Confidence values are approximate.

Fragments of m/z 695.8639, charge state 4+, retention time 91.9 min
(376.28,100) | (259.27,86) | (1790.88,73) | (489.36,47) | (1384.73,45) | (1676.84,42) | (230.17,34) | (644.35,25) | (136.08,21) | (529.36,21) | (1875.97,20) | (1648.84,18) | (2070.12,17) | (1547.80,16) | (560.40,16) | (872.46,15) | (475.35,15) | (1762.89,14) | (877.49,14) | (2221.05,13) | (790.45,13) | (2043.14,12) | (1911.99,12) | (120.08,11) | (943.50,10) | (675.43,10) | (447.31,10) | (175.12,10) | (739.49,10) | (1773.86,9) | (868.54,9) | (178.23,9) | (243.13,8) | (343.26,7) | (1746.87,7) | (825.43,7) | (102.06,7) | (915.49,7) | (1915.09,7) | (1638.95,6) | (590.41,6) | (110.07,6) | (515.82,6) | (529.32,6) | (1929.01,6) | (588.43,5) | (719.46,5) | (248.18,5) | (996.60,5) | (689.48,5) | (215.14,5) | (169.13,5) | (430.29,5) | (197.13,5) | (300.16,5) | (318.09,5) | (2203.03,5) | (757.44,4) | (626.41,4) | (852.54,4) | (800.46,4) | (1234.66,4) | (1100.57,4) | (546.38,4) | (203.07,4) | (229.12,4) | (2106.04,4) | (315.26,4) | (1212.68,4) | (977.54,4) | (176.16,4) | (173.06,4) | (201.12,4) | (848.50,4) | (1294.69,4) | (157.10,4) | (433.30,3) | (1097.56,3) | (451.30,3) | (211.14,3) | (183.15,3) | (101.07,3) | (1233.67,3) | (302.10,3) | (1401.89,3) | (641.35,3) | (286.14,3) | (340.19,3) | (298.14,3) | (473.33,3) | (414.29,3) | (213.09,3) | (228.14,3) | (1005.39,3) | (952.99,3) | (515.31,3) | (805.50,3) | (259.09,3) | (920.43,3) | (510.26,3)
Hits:
- (tmt)-IAN(deam)DIDAIRGDYENLSDDALK(tmt) (0.99)
Modifications: a TMT 6/10/11-plex tag on the N-terminus, deamidation on N3 and a TMT 6/10/11-plex tag on K21
Intensity explained: 58%
Backbone bonds with an ion: 18 of 20
Ions assigned: 376.28 y1 | 1790.88 b14 | 489.36 y2 | 1384.73 b11 | 1676.84 b13 | 230.17 whole tag | 644.35 b4 | 136.08 Imm-Y | 1648.84 a13 | 1547.80 b12 | 560.40 y3 | 872.46 b6 | 1762.89 a14 | 877.49 y6 | 2221.05 b18 | 790.45 y5 | 943.50 b7 | 675.43 y4 | 1773.86 b14-NH3 | 343.26 b1 | 102.06 Imm-E | 529.32 b3 | 300.16 internal IDA | 318.09 internal SDD | 2203.03 b18-H2O | 757.44 b5 | 1234.66 y9 isotope | 203.07 internal SD | 229.12 internal DI | 2106.04 b17 | 315.26 a1 | 1212.68 b9 | 173.06 internal GD | 201.12 internal LS | 1233.67 y9 | 302.10 internal AN(deam)D | 414.29 b2 | 228.14 internal NL

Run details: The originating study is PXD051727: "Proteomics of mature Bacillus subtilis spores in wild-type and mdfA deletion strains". Derived from Bacillus subtilis PY79. Sample conditions: strain: PY79; material: mature spores; extract: high pH reversed-phase peptide fraction; fraction: 2. The digest was prepared with trypsin. MS/MS acquired on Orbitrap Fusion.